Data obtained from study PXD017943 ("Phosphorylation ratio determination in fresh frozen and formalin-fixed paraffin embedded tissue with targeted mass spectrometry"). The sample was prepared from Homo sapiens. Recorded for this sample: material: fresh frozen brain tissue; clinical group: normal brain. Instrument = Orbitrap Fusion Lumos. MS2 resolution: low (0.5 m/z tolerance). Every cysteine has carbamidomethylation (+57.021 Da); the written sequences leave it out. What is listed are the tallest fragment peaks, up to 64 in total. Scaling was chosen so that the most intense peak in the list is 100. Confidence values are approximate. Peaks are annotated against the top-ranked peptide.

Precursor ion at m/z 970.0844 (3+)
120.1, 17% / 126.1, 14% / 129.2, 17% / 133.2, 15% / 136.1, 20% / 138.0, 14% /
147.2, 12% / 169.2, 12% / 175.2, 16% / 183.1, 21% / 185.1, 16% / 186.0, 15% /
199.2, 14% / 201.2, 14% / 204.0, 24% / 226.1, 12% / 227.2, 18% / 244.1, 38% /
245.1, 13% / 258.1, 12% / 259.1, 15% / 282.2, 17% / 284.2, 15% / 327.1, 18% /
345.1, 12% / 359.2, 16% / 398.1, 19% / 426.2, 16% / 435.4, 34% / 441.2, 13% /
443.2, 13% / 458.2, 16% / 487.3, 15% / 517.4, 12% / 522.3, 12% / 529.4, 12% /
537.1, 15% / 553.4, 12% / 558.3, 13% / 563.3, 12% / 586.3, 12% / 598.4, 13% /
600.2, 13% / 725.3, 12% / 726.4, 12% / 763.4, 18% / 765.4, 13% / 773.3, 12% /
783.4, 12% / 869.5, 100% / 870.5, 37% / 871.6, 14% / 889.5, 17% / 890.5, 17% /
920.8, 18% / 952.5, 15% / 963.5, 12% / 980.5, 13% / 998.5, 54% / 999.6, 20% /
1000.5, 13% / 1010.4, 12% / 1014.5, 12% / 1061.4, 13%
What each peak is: no assignments
Match: no confident match